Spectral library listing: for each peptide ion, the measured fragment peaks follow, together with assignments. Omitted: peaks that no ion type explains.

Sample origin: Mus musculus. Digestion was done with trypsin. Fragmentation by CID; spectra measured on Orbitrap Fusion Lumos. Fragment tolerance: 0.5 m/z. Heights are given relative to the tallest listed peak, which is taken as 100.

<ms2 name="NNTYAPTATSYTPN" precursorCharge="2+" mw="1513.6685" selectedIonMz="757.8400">
<mass_to_charge>230.2 312.2 331.3 475.3 493.3 546.3 547.3 564.4 565.4 581.3 582.3 682.5 683.4 748.8 833.6 834.6 934.6 935.5 951.6 952.6 1022.7 1023.6 1184.7 1185.7 1285.8</mass_to_charge>
<I>9 6 11 18 15 12 16 56 18 22 9 18 9 28 10 7 29 16 100 52 59 29 17 14 23</I>
<annotation>"y(2)" "b(3)-H2O" "y(3)" "b(4)-H2O" "b(4)" "b(5)-H2O" "b(5)-NH3" "b(5)" "b(5) iso1" "y(5)" "y(5) iso1" "y(6)" "y(6) iso1" "parent-H2O^2+" "b(8)" "b(8) iso1" "b(9)" "b(9) iso1" "y(9)" "y(9) iso1" "y(10)" "y(10) iso1" "b(11)" "y(11)" "b(12)"</annotation>
</ms2>
Estimated confidence: 0.99

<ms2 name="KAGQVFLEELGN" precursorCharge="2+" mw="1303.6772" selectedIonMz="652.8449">
<mass_to_charge>303.3 385.3 432.3 484.4 485.4 558.4 561.3 562.4 587.1 631.5 632.5 643.9 674.5 675.4 744.6 745.6 821.5 822.6 873.6 874.6 920.6 1002.7 1003.7 1115.8 1116.8 1172.8 1173.9</mass_to_charge>
<I>14 9 19 48 9 12 33 12 39 50 25 15 25 8 56 25 45 19 53 29 16 53 31 100 65 58 35</I>
<annotation>"y(3)" "b(4)" "y(4)" "b(5)" "b(5) iso1" "b(10)^2+" "y(5)" "y(5) iso1" "b(11)^2+" "b(6)" "b(6) iso1" "parent-H2O^2+" "y(6)" "y(6) iso1" "b(7)" "b(7) iso1" "y(7)" "y(7) iso1" "b(8)" "b(8) iso1" "y(8)" "b(9)" "b(9) iso1" "b(10)" "b(10) iso1" "b(11)" "b(11) iso1"</annotation>
</ms2>
Estimated confidence: 0.99